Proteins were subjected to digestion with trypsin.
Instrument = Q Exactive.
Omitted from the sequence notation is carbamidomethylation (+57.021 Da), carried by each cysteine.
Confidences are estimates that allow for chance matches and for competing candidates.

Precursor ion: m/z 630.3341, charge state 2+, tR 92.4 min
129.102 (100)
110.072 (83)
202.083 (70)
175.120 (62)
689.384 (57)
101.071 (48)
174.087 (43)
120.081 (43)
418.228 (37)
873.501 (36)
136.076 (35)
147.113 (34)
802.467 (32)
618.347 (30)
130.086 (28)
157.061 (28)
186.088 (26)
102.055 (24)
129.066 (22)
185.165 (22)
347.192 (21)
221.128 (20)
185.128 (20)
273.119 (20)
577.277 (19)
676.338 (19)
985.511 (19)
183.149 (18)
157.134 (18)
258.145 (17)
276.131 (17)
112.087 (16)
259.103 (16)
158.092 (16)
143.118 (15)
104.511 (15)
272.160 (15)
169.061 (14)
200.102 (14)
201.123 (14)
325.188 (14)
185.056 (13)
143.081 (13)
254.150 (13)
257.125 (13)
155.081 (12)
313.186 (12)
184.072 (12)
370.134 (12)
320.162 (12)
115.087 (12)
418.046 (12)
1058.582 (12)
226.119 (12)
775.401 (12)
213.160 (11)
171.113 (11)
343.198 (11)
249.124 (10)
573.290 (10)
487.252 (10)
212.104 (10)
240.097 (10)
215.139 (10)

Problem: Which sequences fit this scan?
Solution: NSGQALASIAAEK, very strong

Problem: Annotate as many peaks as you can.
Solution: imm. Q = 101.071 | imm. E = 102.055 | y1-H2O = 129.102 | y1-NH3 = 130.086 | y1 = 147.113 | a2 = 174.087 | b2-H2O = 184.072 | b2-NH3 = 185.056 | b2 = 202.083 | int LAS-H2O = 254.150 | int GQA = 257.125 | y2-H2O = 258.145 | b3 = 259.103 | int LAS = 272.160 | int SGQ = 273.119 | int QAL = 313.186 | int ALAS = 343.198 | y3 = 347.192 | b4-NH3 = 370.134 | y4 = 418.228 | y6 = 618.347 | y7 = 689.384 | y8 = 802.467 | y9 = 873.501 | y11 = 1058.582

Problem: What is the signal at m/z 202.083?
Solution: You are looking at b2 at m/z 202.083, which corresponds to the first 2 residues (NS), charge 1+.